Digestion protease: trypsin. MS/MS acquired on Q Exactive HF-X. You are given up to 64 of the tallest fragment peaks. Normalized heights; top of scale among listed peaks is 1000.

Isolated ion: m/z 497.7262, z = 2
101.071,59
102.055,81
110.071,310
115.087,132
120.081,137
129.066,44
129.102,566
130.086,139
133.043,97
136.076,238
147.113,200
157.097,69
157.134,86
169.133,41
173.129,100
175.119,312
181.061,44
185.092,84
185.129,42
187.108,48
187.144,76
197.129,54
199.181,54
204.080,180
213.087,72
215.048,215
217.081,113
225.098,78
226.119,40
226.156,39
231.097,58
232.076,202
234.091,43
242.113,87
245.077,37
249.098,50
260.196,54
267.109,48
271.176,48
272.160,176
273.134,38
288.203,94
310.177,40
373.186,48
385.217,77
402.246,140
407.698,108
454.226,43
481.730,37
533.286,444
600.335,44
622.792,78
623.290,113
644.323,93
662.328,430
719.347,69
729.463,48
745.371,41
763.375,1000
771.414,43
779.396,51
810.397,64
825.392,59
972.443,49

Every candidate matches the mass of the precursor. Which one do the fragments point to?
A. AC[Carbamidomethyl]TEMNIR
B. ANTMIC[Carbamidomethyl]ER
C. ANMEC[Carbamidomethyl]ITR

The answer is A. The matched b and y ions number 7 for A, 1 for B and 1 for C.

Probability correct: 99%
Fragment assignments: 102.055 immonium E | 133.043 immonium C(cam) | 175.119 y1 | 204.080 a2 | 232.076 b2 | 271.176 y2-NH3 | 288.203 y2 | 373.186 y6-H2O^2 | 385.217 y3-NH3 | 402.246 y3 | 533.286 y4 | 644.323 y5-H2O | 662.328 y5 | 745.371 y6-H2O | 763.375 y6